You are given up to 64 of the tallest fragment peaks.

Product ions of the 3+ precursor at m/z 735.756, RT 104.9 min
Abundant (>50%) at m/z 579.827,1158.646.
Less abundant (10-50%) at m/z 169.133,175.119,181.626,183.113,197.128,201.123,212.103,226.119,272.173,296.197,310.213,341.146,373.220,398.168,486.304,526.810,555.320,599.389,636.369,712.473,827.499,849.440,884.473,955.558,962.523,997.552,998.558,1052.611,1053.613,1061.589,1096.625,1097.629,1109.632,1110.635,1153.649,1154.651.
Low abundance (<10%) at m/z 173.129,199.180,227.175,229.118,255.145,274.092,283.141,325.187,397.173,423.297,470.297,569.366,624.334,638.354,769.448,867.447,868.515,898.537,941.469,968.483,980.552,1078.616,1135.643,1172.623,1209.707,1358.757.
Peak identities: 175.119 y1, 272.173 y2, 373.220 y3, 486.304 y4, 599.389 y5, 712.473 y6, 827.499 y7, 898.537 y8, 955.558 y9, 1052.611 y10, 526.810 y10++, 1109.632 y11, 555.320 y11++, 229.118 b2, 884.473 b8, 997.552 b9, 1096.625 b10, 1153.649 b11, 255.145 y2-NH3, 980.552 y19-NH3++, 397.173 b4-H2O, 638.354 b6-H2O, 867.447 b8-NH3, 1078.616 b10-H2O, 1135.643 b11-H2O, 201.123 a2, 199.180 LL-CO internal, 212.103 GPG internal, 226.119 PGA internal, 227.175 LL internal, 283.141 GPGA internal, 341.146 PGAD internal, 470.297 LKDL internal, 998.558 b9 isotope, 1053.613 y10 isotope, 1097.629 b10 isotope, 1110.635 y11 isotope, 1154.651 b11 isotope
Peptide matches:
1. EVEGLKDLLVGPGADLLLTPR (prob. 98%)
PTMs: none; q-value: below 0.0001; From protein: Rho guanine nucleotide exchange factor 2 (Arhgef2, G3HGA3); Neutral mass: 2204.246 Da; Order not shown by the fragments: E1-V2, E3-L8
Probable second peptide in the scan: ISLPVILMDETLK [z=2] - 849.440 y7, 962.523 y8, 1061.589 y9, 1158.646 y10, 1358.757 y12

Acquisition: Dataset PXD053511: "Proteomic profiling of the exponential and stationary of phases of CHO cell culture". Organism of origin: Cricetulus griseus. Sample details: strain: CHO-K1GS (non-antibody producing); material: cell pellet; medium: CD FortiCHO with 4 mM L-glutamine; treatment: cycloheximide before harvest; dose: 100 µg/ml for 5 min; time: 96 h (exponential phase). The sample was digested using trypsin. The measurements used Orbitrap Eclipse as the mass spectrometer and HCD for fragmentation.